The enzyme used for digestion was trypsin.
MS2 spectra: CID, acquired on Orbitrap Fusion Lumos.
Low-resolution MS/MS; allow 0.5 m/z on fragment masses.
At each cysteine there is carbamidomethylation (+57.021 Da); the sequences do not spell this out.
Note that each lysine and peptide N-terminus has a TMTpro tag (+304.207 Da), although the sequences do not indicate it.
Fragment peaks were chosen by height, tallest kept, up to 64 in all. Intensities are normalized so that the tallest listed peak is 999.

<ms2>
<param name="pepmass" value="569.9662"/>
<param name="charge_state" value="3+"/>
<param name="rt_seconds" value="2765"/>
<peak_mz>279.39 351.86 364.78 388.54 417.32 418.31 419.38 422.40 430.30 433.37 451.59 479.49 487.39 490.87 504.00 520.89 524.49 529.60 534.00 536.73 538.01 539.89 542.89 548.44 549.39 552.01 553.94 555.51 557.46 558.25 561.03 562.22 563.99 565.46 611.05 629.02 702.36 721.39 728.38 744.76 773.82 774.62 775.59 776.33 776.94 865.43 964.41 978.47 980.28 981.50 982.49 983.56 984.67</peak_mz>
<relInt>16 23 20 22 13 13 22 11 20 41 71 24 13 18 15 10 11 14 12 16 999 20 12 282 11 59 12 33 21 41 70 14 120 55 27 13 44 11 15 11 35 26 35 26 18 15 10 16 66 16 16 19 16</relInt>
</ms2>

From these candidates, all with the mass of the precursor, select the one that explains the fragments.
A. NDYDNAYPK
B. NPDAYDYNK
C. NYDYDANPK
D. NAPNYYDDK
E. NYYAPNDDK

It is B, NPDAYDYNK. Ion matches (b and y): 4 for A, 10 for B, 4 for C, 5 for D and 3 for E.

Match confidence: 99%
Peak labels: b4 2+ 351.86; b1 419.38; y1 451.59; y2-NH3 548.44; y2-NH3 iso1 549.39; y2 565.46; b4 702.36